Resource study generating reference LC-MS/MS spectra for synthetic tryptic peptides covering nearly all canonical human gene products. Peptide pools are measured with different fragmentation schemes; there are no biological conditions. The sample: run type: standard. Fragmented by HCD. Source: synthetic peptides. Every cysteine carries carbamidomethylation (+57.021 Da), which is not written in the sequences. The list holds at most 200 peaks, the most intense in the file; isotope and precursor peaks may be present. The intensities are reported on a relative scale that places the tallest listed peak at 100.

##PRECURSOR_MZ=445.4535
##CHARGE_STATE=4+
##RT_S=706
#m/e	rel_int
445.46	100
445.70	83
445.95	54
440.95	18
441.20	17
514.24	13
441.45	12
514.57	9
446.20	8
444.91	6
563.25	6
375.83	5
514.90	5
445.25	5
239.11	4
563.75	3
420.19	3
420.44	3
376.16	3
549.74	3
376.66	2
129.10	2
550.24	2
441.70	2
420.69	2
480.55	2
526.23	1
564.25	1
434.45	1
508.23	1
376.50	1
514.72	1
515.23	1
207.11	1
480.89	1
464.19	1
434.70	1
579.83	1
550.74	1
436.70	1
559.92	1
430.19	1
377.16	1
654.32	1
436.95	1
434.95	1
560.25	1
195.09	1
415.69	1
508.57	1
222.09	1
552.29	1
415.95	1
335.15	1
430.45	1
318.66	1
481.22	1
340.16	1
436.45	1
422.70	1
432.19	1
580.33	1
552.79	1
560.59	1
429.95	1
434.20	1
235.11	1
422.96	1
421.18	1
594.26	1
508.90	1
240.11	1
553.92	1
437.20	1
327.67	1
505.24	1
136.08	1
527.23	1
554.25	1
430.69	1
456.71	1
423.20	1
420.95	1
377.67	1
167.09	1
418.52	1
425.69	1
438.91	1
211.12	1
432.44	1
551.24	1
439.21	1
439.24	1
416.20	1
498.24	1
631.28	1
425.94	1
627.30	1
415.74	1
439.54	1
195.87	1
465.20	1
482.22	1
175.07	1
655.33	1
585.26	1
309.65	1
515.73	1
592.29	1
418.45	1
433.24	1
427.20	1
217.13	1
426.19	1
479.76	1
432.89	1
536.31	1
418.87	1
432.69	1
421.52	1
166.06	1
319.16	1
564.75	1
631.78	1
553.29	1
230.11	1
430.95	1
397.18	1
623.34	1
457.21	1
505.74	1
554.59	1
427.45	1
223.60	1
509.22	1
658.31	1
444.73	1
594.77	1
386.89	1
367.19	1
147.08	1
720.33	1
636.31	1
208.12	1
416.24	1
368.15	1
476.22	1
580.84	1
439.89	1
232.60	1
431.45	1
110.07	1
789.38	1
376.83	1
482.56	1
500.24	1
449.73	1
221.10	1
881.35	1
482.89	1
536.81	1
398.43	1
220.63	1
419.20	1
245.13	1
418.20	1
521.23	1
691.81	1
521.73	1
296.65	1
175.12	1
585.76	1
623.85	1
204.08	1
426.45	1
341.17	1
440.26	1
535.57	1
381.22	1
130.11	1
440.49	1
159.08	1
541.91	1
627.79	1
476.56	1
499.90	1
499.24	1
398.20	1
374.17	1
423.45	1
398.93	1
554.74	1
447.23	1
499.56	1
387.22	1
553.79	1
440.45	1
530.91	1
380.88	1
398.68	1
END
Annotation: y1 175.12; y2 335.15; y3 464.19; y3++ 232.60; y4 592.29; y4++ 296.65; y6 881.35; y7++ 514.72; y8++ 563.25; y8+++ 375.83; y9++ 627.30; y9+++ 418.52; y10++ 691.81; y11++ 720.33; y11+++ 480.55; y13+++ 559.92; y13++++ 420.19; b2 239.11; b3 340.16; b4 397.18; b5 526.23; b6 654.32; b6++ 327.67; b8++ 449.73; b9++ 514.24; b10++ 594.26; b11++ 658.31; b11+++ 439.21; b13+++ 535.57; y3-H2O++ 223.60; y5-NH3++ 368.15; y8-NH3++ 554.74; b2-H2O 221.10; b6-H2O 636.31; b6-H2O++ 318.66; b7-H2O++ 367.19; b9-H2O++ 505.24; b10-H2O++ 585.26; a2 211.12; precursor-H2O++++ 440.95; precursor-NH3++++ 441.20; precursor++++ 445.46; int TG 159.08; int PF-CO 217.13; int PF 245.13; int PFE 374.17; imm. H 110.07; b6-H2O++ isotope 319.16; b3 isotope 341.17; y8+++ isotope 376.16; y8+++ 2nd isotope 376.50; y8+++ 3rd isotope 376.83; y13++++ isotope 420.44; y13++++ 2nd isotope 420.69; y13++++ 3rd isotope 420.95; b11+++ isotope 439.54; precursor-NH3++++ isotope 441.45; precursor-NH3++++ 2nd isotope 441.70; precursor++++ isotope 445.70; precursor++++ 2nd isotope 445.95; precursor++++ 3rd isotope 446.20; y3 isotope 465.20; y11+++ isotope 480.89; y11+++ 2nd isotope 481.22; b9-H2O++ isotope 505.74; y13+++ isotope 560.25; y13+++ 2nd isotope 560.59; y8++ isotope 563.75; y8++ 2nd isotope 564.25; y8++ 3rd isotope 564.75; b6 isotope 655.33
Interpretation: THTGEKPFECKECR [near certain]
Elemental formula: C73H115N23O25S2
Matched intensity: 84%
Bonds covered: 13 of 13
Order not fixed by the main ion series: none